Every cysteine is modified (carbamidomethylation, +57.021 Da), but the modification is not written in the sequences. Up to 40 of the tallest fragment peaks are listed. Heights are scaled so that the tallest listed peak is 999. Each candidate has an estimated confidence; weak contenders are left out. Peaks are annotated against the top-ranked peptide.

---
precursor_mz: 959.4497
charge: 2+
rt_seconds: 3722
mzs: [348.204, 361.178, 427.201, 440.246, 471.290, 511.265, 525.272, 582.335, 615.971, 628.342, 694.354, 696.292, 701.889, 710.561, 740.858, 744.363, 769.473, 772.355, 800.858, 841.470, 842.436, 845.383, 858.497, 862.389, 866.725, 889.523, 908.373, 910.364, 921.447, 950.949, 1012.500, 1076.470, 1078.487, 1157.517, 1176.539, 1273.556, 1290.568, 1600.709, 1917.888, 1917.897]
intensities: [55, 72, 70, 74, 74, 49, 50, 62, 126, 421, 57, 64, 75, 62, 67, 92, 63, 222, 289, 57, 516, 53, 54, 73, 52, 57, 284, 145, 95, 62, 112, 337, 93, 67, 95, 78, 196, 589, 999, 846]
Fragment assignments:
361.178  y3
511.265  b6-H2O
628.342  b7
696.292  y6
772.355  y15^2
800.858  y16^2
842.436  b9
908.373  y8
950.949  precursor-NH3^2
1076.470  y10
1157.517  y11-H2O
1273.556  y12-NH3
1290.568  y12
1600.709  y16
1917.888  precursor
Suggested sequence: GFIGPGVDVPAPDM[Oxidation]STGER [90%]
PTMs: oxidation on M14 | Molecular formula: C82H128N22O29S | Calculated mass: 1916.8938 Da | Precursor mass error: -4.7 ppm | Cleavages seen: 7 of 18 | Order not shown by the fragments: G1-I3, P5-V7, D8-V9, P10-A11, P12-D13, M14-T16, G17-R19

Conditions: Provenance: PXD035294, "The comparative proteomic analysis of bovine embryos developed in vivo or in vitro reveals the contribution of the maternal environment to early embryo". The sample analysed here came from Bos taurus. The sample: material: pool of 4 embryos; time: 8-12 cell stage. Cleavage enzyme: trypsin. Measurements were performed with timsTOF as the instrument.